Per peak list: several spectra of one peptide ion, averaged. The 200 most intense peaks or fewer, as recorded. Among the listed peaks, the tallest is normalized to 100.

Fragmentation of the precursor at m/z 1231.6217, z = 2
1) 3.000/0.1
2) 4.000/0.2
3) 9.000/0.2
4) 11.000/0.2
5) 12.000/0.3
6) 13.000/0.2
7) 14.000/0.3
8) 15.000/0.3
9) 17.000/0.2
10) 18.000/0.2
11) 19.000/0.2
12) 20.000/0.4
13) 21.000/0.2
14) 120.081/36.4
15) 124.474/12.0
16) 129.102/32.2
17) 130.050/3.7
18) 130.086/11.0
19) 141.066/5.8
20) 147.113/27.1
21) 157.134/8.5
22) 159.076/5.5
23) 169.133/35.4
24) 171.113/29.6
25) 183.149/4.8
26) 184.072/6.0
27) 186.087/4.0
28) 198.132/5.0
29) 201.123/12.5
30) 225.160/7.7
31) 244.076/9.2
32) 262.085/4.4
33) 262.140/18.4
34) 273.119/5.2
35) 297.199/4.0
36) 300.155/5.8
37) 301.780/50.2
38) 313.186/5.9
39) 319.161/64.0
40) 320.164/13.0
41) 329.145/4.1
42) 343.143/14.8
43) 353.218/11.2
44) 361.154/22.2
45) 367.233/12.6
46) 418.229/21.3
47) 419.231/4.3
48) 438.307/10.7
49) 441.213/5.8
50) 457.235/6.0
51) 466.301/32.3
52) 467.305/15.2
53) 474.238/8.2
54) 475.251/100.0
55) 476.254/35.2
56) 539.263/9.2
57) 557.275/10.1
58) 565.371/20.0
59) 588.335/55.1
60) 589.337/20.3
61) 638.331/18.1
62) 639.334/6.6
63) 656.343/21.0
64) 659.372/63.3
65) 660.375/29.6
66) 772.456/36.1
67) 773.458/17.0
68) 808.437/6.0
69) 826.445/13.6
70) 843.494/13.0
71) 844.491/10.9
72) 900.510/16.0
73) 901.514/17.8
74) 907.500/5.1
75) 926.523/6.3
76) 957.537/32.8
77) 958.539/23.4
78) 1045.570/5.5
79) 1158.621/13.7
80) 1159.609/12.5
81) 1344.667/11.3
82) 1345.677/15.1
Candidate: LGVPVVC[Carbamidomethyl]T[Phospho]VIGEGGSGGALAIGVGDK, fairly high
Mods: carbamidomethylation on C7 and phosphorylation on T8; Formula: C103H177N28O37PS; Theoretical neutral mass: 2461.2288 Da; Source protein: Acetyl-coenzyme A carboxylase carboxyl transferase subunit alpha (accA, P0ABD5); Protein positions: 191-216; Species: Escherichia coli; Order taken from the database: L1-G2, V3-P4, C7-I10, G11-E12, G13-S15
Assignments:
- y5, 475.251
- y3, 319.161
- y7, 659.372
- y6, 588.335
- y8, 772.456
- y5+i, 476.254
- y11, 957.537
- b5, 466.301
- y1-H2O, 129.102
- b2, 171.113
- y7+i, 660.375
- y1, 147.113
- y11+i, 958.539
- y4, 418.229
- y6+i, 589.337
- b6, 565.371
- y2, 262.140
- y10+i, 901.514
- y8+i, 773.458
- y10, 900.510
- b5+i, 467.305
- y16+i, 1345.677
- y14, 1158.621
- y3+i, 320.164
- y9, 843.494
- b4, 367.233
- y14+i, 1159.609
- y16, 1344.667
- int GVPV, 353.218
- y1-NH3, 130.086
- y9+i, 844.491
- a5, 438.307
- b8-H3PO4, 808.437
- int GALA, 313.186
- int IGE, 300.155
- int SGGA, 273.119
- b9-H3PO4, 907.500
- y4+i, 419.231
- int GVGD, 329.145
- int GGA, 186.087

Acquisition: Species sampled: Escherichia coli. Peptides were fragmented with HCD.